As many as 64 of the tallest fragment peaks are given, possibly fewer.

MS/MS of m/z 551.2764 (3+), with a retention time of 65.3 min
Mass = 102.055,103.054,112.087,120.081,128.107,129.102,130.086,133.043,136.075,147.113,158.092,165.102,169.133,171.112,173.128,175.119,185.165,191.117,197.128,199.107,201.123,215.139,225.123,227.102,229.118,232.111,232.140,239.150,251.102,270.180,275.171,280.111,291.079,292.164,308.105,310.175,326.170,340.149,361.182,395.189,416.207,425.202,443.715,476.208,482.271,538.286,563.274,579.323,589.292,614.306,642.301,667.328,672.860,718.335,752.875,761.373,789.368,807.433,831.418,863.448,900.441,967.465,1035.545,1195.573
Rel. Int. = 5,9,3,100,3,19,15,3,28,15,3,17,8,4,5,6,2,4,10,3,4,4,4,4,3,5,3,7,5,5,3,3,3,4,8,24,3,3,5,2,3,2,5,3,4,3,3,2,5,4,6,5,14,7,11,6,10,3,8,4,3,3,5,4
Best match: FC(+57.02)VRPEPVELDYK (99%)
Chemical formula: C75H114N18O22S
Error: -0.1 ppm
Explained intensity: 69%
Cleavages seen: 10 of 12
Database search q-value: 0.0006
Species: Brugia malayi
Marked peaks:
E immonium: 102.055
R-NH3 immonium: 112.087
F immonium: 120.081
y1-H2O+: 129.102
y1-NH3+: 130.086
C(cam) immonium: 133.043
Y immonium: 136.075
y1+: 147.113
internal-PV-CO: 169.133
internal-PV: 197.128
internal-PE-CO: 199.107
internal-VE-CO: 201.123
internal-PE: 227.102
internal-VE: 229.118
a2+: 280.111
y2-H2O+: 292.164
b2+: 308.105
y2+: 310.175
internal-EPV: 326.170
b6++: 395.189
internal-C(+57.02)VR: 416.207
y3+: 425.202
b7++: 443.715
internal-VRPE: 482.271
y4+: 538.286
b4+: 563.274
b10++: 614.306
y5+: 667.328
y11++: 672.860
y12++: 752.875
a6+: 761.373
b6+: 789.368
y7+: 863.448

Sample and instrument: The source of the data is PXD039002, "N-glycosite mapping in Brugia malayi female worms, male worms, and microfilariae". Species of origin: Brugia malayi. Experimental condition: material: microfilariae; time: microfilariae; treatment: PNGase F deglycosylation in 18O water; extract: total tryptic peptides (no enrichment). The digest was prepared with trypsin. Mass spectrometer Q Exactive, fragmentation HCD.